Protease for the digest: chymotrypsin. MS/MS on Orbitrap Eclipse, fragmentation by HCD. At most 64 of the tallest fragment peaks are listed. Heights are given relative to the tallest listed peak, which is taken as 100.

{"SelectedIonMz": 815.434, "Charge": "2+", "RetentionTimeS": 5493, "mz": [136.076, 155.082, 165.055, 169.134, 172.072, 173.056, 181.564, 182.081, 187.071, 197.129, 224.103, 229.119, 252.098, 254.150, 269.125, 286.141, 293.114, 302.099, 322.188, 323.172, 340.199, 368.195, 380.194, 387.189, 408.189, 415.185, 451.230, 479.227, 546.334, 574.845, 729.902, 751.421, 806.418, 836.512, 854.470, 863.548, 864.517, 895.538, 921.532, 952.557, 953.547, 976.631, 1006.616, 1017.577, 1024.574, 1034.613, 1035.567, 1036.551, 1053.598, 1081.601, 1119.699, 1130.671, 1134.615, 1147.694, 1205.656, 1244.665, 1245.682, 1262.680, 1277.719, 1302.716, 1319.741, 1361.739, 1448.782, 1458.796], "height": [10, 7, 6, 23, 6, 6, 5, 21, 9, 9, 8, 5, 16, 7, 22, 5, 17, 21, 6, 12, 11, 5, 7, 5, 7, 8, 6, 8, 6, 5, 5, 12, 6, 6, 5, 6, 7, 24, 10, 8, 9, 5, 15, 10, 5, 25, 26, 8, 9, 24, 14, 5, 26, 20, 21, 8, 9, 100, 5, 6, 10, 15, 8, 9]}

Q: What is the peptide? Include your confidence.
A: NGPVGAVRIGIIDGEY, confident

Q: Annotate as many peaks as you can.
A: y1 at 182.081 | y10 at 1134.615 | y11 at 1205.656 | y12 at 1262.680 | y13 at 1361.739 | y14 at 1458.796 | y14++ at 729.902 | b2 at 172.072 | b3 at 269.125 | b4 at 368.195 | b8 at 751.421 | b9 at 864.517 | b10 at 921.532 | b11 at 1034.613 | b12 at 1147.694 | b14 at 1319.741 | b15 at 1448.782 | y2-H2O at 293.114 | y12-H2O at 1244.665 | b3-NH3 at 252.098 | b5-NH3 at 408.189 | b6-NH3 at 479.227 | b11-NH3 at 1017.577 | b12-NH3 at 1130.671 | b13-NH3 at 1245.682 | b14-NH3 at 1302.716 | a4 at 340.199 | a9 at 836.512 | a11 at 1006.616 | a12 at 1119.699 | int(GP) at 155.082 | int(PV-CO) at 169.134 | int(DG) at 173.056 | int(GE) at 187.071 | int(PV) at 197.129 | int(ID) at 229.119 | int(GPV) at 254.150 | int(IDG) at 286.141 | int(DGE) at 302.099 | int(IDGE) at 415.185 | immonium Y at 136.076